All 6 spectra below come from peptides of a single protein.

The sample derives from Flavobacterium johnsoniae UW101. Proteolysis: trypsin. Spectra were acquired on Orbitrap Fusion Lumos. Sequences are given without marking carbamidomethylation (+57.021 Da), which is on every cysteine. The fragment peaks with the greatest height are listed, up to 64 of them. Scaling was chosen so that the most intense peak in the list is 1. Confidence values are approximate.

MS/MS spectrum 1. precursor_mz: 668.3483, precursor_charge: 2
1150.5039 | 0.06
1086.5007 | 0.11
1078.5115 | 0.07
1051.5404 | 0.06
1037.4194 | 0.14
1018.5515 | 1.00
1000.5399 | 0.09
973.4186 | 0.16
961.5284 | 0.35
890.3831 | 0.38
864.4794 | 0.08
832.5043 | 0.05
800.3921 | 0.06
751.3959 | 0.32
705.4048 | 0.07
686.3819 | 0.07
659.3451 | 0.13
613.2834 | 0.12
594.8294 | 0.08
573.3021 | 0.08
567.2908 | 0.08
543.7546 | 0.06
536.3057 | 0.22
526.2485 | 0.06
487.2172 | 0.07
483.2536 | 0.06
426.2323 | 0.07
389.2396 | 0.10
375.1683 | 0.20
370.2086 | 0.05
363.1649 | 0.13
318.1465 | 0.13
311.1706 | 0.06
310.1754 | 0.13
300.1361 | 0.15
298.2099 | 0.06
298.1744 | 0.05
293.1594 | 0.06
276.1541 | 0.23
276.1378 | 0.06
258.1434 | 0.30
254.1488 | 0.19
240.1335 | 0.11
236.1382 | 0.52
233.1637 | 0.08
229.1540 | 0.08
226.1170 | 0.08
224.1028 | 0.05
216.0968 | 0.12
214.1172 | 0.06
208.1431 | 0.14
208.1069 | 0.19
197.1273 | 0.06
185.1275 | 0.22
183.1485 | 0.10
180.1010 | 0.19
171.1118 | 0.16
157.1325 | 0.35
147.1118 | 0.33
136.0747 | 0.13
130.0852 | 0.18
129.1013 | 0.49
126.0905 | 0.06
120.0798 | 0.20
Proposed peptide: [+42.0106]-M[+15.9949]KGPISQFIEK [85%] / M[+15.9949]K[+42.0106]GPISQFIEK [10%]
Assignments for the first candidate:
  147.11 y1 +K
  276.15 y2 +E
  389.24 y3 +I
  536.31 y4 +F
  751.40 y6 +SQ
  864.48 y7 +I
  961.53 y8 +P
  1018.55 y9 +G
  318.15 b2 +[+42.0106]-M[+15.9949]K
  375.17 b3 +G
  293.16 b5²⁺ +PI
  800.39 b7 +SQ
  129.10 y1-H2O
  130.09 y1-NH3
  258.14 y2-H2O
  1000.54 y9-H2O
  254.15 b2-CH4SO
  300.14 b2-H2O
  311.17 b3-CH4SO
  567.29 b5-H2O
  659.35 precursor-H2O²⁺
  216.10 int SQ
  298.17 int PIS
  363.16 int SQF
  426.23 int PISQ
  573.30 int PISQF
  686.38 int PISQFI
  120.08 immonium F

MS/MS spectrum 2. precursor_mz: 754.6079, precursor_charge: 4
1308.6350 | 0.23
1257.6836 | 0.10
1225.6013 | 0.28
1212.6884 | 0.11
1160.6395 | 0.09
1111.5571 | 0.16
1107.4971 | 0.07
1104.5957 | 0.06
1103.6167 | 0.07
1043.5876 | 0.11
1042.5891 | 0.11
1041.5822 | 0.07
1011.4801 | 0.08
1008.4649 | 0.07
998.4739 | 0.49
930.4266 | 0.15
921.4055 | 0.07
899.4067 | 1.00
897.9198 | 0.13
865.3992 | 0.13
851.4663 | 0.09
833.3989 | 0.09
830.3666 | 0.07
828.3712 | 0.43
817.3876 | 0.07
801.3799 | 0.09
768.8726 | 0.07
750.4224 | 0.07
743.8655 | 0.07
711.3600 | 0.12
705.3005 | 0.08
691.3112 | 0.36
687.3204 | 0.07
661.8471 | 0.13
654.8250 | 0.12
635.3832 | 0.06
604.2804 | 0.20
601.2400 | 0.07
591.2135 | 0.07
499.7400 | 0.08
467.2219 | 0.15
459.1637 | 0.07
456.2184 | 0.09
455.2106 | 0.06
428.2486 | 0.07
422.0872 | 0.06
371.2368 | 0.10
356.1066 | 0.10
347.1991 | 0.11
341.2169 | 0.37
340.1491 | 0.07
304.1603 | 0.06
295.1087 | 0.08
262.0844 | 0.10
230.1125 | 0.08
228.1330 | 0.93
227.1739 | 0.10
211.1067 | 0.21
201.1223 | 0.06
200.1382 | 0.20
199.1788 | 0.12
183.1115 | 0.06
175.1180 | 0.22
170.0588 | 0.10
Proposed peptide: VQIISCTGANLEEDIM[+15.9949]NLVAHSHYER [99%]
Assignments:
  175.12 y1 +R
  304.16 y2 +E
  467.22 y3 +Y
  604.28 y4 +H
  691.31 y5 +S
  828.37 y6 +H
  899.41 y7 +A
  998.47 y8 +V
  499.74 y8²⁺
  1111.56 y9 +L
  1225.60 y10 +N
  865.40 y14²⁺
  228.13 b2 +VQ
  341.22 b3 +I
  1308.64 y11-CH4SO
  833.40 y14-CH4SO²⁺
  921.41 y15-NH3²⁺
  211.11 b2-NH3
  200.14 a2
  183.11 int IS-H2O
  199.18 int II-CO
  201.12 int IS
  227.17 int II
  230.11 int TGA
  262.08 int CT

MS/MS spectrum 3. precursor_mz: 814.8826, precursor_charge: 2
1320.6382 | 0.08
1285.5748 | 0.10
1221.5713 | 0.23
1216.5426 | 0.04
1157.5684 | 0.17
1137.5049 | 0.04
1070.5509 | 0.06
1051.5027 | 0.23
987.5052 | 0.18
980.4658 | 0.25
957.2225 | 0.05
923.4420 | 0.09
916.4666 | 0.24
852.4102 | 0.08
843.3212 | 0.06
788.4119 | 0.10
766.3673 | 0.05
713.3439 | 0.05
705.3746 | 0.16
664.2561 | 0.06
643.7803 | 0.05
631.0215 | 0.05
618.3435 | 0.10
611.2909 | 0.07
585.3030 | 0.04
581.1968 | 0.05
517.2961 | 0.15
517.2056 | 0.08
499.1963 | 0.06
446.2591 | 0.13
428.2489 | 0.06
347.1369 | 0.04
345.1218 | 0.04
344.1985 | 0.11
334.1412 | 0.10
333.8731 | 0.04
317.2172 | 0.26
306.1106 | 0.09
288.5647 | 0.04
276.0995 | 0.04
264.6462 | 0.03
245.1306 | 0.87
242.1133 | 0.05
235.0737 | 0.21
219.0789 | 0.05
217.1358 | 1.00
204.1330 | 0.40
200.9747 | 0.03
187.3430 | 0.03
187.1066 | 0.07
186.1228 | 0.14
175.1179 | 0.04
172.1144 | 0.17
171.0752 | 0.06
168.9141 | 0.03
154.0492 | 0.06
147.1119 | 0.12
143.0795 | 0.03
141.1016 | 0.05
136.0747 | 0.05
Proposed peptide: MLVSM[+15.9949]AGAM[+15.9949]STAEIGK [99%]
Assignments:
  147.11 y1 +K
  204.13 y2 +G
  317.22 y3 +I
  446.26 y4 +E
  517.30 y5 +A
  618.34 y6 +T
  705.37 y7 +S
  852.41 y8 +M[+15.9949]
  923.44 y9 +A
  980.47 y10 +G
  1051.50 y11 +A
  1285.57 y13 +SM[+15.9949]
  245.13 b2 +ML
  344.20 b3 +V
  186.12 y2-H2O
  187.11 y2-NH3
  428.25 y4-H2O
  788.41 y8-CH4SO
  916.47 y10-CH4SO
  987.51 y11-CH4SO
  1221.57 y13-CH4SO
  1320.64 y14-CH4SO
  585.30 b6-CH4SO
  217.14 a2
  219.08 int M[+15.9949]A
  235.07 int SM[+15.9949]
  276.10 int M[+15.9949]AG
  306.11 int SM[+15.9949]A
  334.14 int VSM[+15.9949]
  347.14 int M[+15.9949]AGA

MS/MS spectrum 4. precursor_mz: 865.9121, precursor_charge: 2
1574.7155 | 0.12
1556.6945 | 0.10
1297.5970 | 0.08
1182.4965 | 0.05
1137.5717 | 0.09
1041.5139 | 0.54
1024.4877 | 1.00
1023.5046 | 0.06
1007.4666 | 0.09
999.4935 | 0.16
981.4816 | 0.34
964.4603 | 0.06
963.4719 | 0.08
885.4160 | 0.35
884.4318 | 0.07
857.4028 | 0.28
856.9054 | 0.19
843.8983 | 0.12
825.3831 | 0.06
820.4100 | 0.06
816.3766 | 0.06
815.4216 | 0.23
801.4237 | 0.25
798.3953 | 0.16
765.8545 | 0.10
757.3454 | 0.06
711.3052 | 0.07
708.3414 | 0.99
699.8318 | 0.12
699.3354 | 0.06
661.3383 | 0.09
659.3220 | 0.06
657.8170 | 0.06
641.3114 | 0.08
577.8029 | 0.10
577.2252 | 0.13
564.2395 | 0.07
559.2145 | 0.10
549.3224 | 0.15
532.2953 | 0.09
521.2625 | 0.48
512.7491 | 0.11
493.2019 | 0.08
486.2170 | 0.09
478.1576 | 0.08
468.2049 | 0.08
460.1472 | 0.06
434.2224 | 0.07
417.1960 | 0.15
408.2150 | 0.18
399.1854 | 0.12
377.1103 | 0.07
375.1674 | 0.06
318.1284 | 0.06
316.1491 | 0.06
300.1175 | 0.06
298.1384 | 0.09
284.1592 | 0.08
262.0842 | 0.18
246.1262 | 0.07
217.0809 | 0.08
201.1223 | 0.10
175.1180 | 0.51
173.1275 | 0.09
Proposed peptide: VTDTCIPEHEAFRR [99%]
Assignments:
  175.12 y1 +R
  549.32 y4 +AFR
  815.42 y6 +HE
  1041.51 y8 +PE
  521.26 y8²⁺
  577.80 y9²⁺ +I
  657.82 y10²⁺ +C
  708.34 y11²⁺ +T
  765.85 y12²⁺ +D
  816.38 y13²⁺ +T
  201.12 b2 +VT
  316.15 b3 +D
  417.20 b4 +T
  577.23 b5 +C
  1182.50 b10
  1556.69 b13 +AFR
  532.30 y4-NH3
  661.34 y5-NH3
  798.40 y6-NH3
  1023.50 y8-H2O
  1024.49 y8-NH3
  512.75 y8-NH3²⁺
  1137.57 y9-NH3
  1297.60 y10-NH3
  699.34 y11-H2O²⁺
  699.83 y11-NH3²⁺
  757.35 y12-NH3²⁺
  298.14 b3-H2O
  399.19 b4-H2O
  559.21 b5-H2O
  173.13 a2
  856.91 precursor-H2O²⁺
  857.40 precursor-NH3²⁺
  217.08 int TD
  262.08 int TC
  300.12 int TDT-H2O
  318.13 int TDT
  375.17 int TCI
  377.11 int DTC
  478.16 int TDTC
  493.20 int PEHE
  564.24 int PEHEA
  711.31 int PEHEAF

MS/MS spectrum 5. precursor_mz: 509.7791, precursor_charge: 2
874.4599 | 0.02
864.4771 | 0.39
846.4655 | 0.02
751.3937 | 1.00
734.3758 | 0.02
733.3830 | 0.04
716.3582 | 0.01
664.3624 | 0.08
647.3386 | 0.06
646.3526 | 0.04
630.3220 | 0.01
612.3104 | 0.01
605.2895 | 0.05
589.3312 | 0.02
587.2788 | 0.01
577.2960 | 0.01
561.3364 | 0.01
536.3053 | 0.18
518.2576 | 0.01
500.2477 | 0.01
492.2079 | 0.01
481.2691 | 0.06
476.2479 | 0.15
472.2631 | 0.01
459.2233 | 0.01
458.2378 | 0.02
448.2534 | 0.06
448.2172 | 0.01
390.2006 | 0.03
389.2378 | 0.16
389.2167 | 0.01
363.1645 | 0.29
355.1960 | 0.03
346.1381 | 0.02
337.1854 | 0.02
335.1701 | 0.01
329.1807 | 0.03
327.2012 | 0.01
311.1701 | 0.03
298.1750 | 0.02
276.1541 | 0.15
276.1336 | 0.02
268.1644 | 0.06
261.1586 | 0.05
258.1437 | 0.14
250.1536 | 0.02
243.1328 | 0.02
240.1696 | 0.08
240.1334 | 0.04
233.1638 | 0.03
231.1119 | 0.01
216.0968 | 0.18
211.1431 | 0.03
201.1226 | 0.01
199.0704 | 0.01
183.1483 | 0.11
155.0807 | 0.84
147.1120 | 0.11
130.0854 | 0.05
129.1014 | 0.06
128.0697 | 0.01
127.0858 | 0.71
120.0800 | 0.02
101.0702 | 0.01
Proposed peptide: GPISQFIEK [99%]
Assignments:
  147.11 y1 +K
  276.15 y2 +E
  389.24 y3 +I
  536.31 y4 +F
  664.36 y5 +Q
  751.39 y6 +S
  864.48 y7 +I
  481.27 y8²⁺ +P
  155.08 b2 +GP
  268.16 b3 +I
  355.20 b4 +S
  630.32 b6 +QF
  129.10 y1-H2O
  130.09 y1-NH3
  258.14 y2-H2O
  646.35 y5-H2O
  647.34 y5-NH3
  733.38 y6-H2O
  734.38 y6-NH3
  846.47 y7-H2O
  472.26 y8-H2O²⁺
  250.15 b3-H2O
  337.19 b4-H2O
  612.31 b6-H2O
  127.09 a2
  240.17 a3
  327.20 a4
  183.15 int PI-CO
  201.12 int IS
  211.14 int PI
  216.10 int SQ
  233.16 int FI-CO
  243.13 int IE
  261.16 int FI
  276.13 int QF
  298.18 int PIS
  311.17 int ISQ-H2O
  329.18 int ISQ
  363.16 int SQF
  389.22 int QFI
  390.20 int FIE
  476.25 int ISQF
  518.26 int QFIE
  101.07 immonium Q
  120.08 immonium F

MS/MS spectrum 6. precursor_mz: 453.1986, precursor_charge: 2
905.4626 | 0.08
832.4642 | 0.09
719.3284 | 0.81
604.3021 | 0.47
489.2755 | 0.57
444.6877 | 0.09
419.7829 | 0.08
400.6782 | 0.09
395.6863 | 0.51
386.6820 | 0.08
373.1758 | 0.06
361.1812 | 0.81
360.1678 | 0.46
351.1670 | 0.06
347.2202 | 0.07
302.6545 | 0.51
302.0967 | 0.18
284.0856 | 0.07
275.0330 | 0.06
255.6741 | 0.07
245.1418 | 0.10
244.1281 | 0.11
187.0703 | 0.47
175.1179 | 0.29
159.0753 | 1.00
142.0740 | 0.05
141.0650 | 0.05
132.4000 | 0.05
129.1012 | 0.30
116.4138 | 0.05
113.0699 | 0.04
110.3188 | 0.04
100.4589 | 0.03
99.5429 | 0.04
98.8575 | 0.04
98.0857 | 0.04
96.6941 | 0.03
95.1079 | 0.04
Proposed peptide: DADDKGER [99%]
Assignments:
  175.12 y1 +R
  361.18 y3 +GE
  489.28 y4 +K
  245.14 y4²⁺
  604.30 y5 +D
  302.65 y5²⁺
  719.33 y6 +D
  360.17 y6²⁺
  395.69 y7²⁺ +A
  187.07 b2 +DA
  302.10 b3 +D
  386.68 y7-H2O²⁺
  284.09 b3-H2O
  159.08 a2
  444.69 precursor-NH3²⁺
  244.13 int DK

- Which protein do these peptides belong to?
  Deoxyhypusine synthase (Fjoh_2810, A5FG35).

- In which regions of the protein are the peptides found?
  MKGPISQFIEK (1-11), GPISQFIEK (3-11), MLVSMAGAMSTAEIGK (38-53), VQIISCTGANLEEDIMNLVAHSHYER (64-89), VTDTCIPEHEAFRR (112-125), DADDKGER (136-143).

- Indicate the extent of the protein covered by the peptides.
  Together they cover 75 out of 322 residues (23%).